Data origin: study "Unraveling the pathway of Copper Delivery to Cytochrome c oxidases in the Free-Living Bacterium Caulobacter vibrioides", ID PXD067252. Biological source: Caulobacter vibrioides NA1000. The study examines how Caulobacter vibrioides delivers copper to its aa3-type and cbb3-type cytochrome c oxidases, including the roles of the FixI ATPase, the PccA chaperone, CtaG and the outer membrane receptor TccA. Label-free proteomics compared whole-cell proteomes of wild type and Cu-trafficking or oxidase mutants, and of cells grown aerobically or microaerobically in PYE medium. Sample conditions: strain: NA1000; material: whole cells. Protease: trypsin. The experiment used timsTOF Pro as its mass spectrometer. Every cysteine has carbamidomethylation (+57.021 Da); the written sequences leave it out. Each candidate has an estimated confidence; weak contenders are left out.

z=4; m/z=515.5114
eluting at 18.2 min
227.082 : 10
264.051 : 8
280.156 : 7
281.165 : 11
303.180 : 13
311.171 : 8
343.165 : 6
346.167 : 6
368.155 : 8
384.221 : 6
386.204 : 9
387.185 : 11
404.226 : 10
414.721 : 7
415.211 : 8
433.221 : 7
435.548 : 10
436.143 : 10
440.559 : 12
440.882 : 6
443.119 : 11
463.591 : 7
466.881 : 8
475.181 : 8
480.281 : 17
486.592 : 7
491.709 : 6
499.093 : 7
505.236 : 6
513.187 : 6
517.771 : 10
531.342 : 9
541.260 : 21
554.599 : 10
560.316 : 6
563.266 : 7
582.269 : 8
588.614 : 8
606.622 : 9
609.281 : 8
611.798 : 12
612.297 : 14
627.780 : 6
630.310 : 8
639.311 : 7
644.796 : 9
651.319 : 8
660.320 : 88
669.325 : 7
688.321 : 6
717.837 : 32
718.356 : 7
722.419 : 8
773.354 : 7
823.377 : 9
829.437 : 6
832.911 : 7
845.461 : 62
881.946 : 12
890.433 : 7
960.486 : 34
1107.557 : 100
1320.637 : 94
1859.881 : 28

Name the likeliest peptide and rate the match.
AKPTVQDPDFDKREEQR
Certainty: 99%
Runners-up: -

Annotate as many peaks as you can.
* 1107.557 = y8
* 660.320 = y10^2+
* 845.461 = y6
* 960.486 = y7
* 717.837 = y11^2+
* 1859.881 = y15
* 541.260 = b10-18^2+
* 480.281 = b5-17
* 612.297 = y9^2+ isotope
* 303.180 = y2
* 611.798 = y9^2+
* 554.599 = y13^3+
* 651.319 = y10-18^2+
* 475.181 = int DPDF
* 773.354 = y12-17^2+
* 414.721 = y6-17^2+

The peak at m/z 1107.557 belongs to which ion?
m/z: 1107.557 | Ion: y8 | Description: the last 8 residues (FDKREEQR), charge 1+